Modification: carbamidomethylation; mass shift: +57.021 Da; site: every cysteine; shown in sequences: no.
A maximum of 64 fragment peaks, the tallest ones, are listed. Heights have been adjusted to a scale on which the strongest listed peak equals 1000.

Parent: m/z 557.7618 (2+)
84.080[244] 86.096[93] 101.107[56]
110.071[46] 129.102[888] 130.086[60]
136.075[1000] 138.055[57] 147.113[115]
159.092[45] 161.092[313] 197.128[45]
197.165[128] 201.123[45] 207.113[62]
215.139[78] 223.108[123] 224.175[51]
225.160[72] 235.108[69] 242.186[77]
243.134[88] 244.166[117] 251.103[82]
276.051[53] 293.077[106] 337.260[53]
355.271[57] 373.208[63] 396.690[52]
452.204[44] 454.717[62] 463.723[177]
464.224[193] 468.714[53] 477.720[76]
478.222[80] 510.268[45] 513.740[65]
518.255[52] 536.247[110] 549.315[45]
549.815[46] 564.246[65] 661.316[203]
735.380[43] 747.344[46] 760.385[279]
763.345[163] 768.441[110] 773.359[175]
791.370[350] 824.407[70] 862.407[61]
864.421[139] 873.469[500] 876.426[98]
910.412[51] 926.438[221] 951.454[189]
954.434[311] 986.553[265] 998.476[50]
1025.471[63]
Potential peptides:
- YSERPGTYAA - confident
Formula: C49H71N13O17
Calculated mass: 1113.5091 Da
Precursor mass error: -0.0 ppm
Share of listed intensity explained: 38%
Bonds covered: 7 of 9
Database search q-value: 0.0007
Protein's organism: Prevotella intermedia
Termini: one end was not made by the enzyme
Identified fragments: 136.08 is Imm-Y | 161.09 is y2 | 223.11 is a2 | 251.10 is b2 | 468.71 is b8-H2O^2+ | 477.72 is b8^2+ | 478.22 is b8^2+ isotope | 536.25 is b4 | 735.38 is y7 | 773.36 is b7-H2O | 791.37 is b7 | 864.42 is y8 | 926.44 is a8 | 951.45 is y9 | 954.43 is b8 | 1025.47 is b9

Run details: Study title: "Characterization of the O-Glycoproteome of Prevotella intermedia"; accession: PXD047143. Species sampled: Prevotella intermedia ATCC 25611 = DSM 20706. Conditions of this sample: strain: ATCC 25611. Proteins were cut into peptides with trypsin. MS/MS on Orbitrap Fusion Lumos, fragmentation by HCD.